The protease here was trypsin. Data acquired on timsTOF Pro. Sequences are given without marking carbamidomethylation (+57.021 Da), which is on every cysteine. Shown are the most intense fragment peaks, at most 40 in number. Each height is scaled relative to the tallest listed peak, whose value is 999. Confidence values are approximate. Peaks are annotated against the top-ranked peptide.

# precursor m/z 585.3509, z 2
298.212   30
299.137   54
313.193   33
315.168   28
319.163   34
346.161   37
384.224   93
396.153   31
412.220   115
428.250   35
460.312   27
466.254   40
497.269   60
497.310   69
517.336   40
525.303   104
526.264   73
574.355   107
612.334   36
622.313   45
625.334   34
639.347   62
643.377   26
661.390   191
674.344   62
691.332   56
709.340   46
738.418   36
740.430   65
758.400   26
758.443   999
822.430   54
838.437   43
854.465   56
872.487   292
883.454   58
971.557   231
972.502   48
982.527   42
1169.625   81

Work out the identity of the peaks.
- b3, 298.212
- int(NPS), 299.137
- int(SGGL), 315.168
- int(PSGGL), 412.220
- y4, 460.312
- y5, 517.336
- int(PSGGLI), 525.303
- y6, 574.355
- y7-H2O, 643.377
- y7, 661.390
- y8-H2O, 740.430
- y8, 758.443
- y9, 872.487
- y10, 971.557

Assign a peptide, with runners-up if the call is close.
VVVNPSGGLISK
Confidence in the match: near certain, 99%

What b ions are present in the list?
b3.

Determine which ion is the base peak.
What appears at m/z 758.443 is y8, namely the last 8 residues (PSGGLISK), charge 1+.

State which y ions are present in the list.
y4, y5, y6, y7, y8, y9 and y10.

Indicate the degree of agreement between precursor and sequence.
Calculation gives m/z 585.3481, hence an error of +4.8 ppm.